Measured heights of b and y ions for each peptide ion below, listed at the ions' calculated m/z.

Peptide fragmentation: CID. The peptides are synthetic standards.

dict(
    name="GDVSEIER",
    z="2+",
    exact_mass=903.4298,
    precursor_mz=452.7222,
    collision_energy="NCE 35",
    mz_values=[173.056,175.119,272.124,304.162,359.156,366.698,417.246,424.211,488.199,546.288,601.283,633.320,730.325,732.389],
    intensity_values=[4,8,24,16,14,50,30,1,13,32,11,100,10,17],
    annotation=["b2","y1","b3","y2","b4","y6++","y3","y7++","b5","y4","b6","y5","b7","y6"]
)

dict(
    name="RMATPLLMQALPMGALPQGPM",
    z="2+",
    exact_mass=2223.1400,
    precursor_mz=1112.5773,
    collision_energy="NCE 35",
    mz_values=[460.234,529.244,642.328,670.370,770.387,783.455,791.917,848.459,914.495,961.015,989.525,998.480,1038.052,1042.554,1182.601,1226.675,1310.660,1323.728,1441.700,1454.768,1511.790,1554.784,1582.827,1695.911,1764.921],
    intensity_values=[3,51,9,3,3,9,2,3,11,5,9,84,1,9,4,100,4,1,4,6,2,1,8,62,3],
    annotation=["b4","y5","y6","b6","y8","b7","b15++","b16++","b8","b18++","b19++","y10","b20++","b9","y12","b11","y13","b12","y14","b13","b14","y15","b15","b16","y17"]
)

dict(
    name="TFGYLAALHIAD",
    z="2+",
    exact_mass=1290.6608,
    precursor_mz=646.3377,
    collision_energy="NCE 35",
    mz_values=[205.082,249.123,306.145,318.166,455.225,469.208,487.758,493.769,522.280,544.300,568.309,579.819,582.292,595.814,639.346,653.329,710.383,724.366,823.467,837.451,974.509,986.531,1043.552,1087.594,1158.631],
    intensity_values=[4,14,5,6,40,15,21,3,3,38,29,100,28,42,22,2,55,10,47,28,26,6,64,21,3],
    annotation=["y2","b2","b3","y3","y4","b4","b9++","y9++","y10++","b10++","y5","b11++","b5","y11++","y6","b6","y7","b7","y8","b8","b9","y9","y10","b10","b11"]
)

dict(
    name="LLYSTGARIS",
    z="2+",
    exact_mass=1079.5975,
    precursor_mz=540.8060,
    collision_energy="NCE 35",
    mz_values=[219.134,227.175,346.190,375.235,390.239,427.722,431.743,446.272,477.271,484.264,488.285,503.294,578.318,604.341,635.340,691.373,706.377,854.437,862.478,967.521,975.562],
    intensity_values=[7,31,2,10,19,31,60,11,12,3,54,48,10,26,5,45,4,100,33,3,5],
    annotation=["y2","b2","y7++","y3","b3","y8++","b8++","y4","b4","y9++","b9++","y5","b5","y6","b6","y7","b7","y8","b8","y9","b9"]
)

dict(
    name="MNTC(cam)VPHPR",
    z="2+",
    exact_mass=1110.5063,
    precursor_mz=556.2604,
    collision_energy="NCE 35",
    mz_values=[175.119,246.091,272.172,347.138,409.231,433.719,469.205,490.740,506.283,507.169,605.352,606.237,703.290,765.382,840.349,866.430,937.402,980.473],
    intensity_values=[3,7,24,6,5,14,1,10,100,25,15,18,1,21,23,22,2,4],
    annotation=["y1","b2","y2","b3","y3","y7++","b8++","y8++","y4","b4","y5","b5","b6","y6","b7","y7","b8","y8"]
)

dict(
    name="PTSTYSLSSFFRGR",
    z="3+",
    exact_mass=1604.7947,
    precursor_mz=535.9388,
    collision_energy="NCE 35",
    mz_values=[199.108,428.725,485.267,528.783,610.315,660.838,704.354,754.878],
    intensity_values=[4,2,2,5,11,12,100,42],
    annotation=["b2","y7++","y8++","y9++","y10++","y11++","y12++","y13++"]
)